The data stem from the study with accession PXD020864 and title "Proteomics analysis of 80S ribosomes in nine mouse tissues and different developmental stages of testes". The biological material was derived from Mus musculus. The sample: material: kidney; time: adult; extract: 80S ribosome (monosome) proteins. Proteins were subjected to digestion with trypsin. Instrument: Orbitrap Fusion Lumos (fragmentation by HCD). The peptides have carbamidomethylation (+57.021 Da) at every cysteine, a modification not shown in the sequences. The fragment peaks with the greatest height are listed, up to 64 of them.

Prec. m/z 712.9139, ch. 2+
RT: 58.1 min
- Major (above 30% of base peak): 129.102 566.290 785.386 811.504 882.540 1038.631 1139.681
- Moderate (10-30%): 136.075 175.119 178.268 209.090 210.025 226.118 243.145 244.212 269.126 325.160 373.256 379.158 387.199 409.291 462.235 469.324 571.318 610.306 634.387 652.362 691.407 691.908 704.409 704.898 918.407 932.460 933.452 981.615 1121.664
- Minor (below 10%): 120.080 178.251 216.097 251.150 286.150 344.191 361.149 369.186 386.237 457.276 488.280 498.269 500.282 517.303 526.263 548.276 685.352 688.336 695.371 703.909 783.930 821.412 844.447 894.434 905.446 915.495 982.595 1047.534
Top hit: [+43.0058]-NKTGVAPIIDVVR
How sure: tentative, 55%
Close rivals: NK[+43.0058]TGVAPIIDVVR (doubtful, 30%)
The site of the modification is ambiguous.
Taxon: Mus musculus
Observed mass: 1423.813 Da
Ions assigned under the best match: 175.119 y1 | 269.126 b2-NH3 | 286.150 b2 | 369.186 b3-H2O | 373.256 y3 | 386.237 internal KTGV | 387.199 b3 | 488.280 y4 | 526.263 b5-NH3 | 634.387 y12^2+ | 703.909 precursor-H2O^2+ | 704.409 precursor-NH3^2+ | 811.504 y7 | 882.540 y8 | 981.615 y9 | 1038.631 y10 | 1121.664 y11-H2O | 1139.681 y11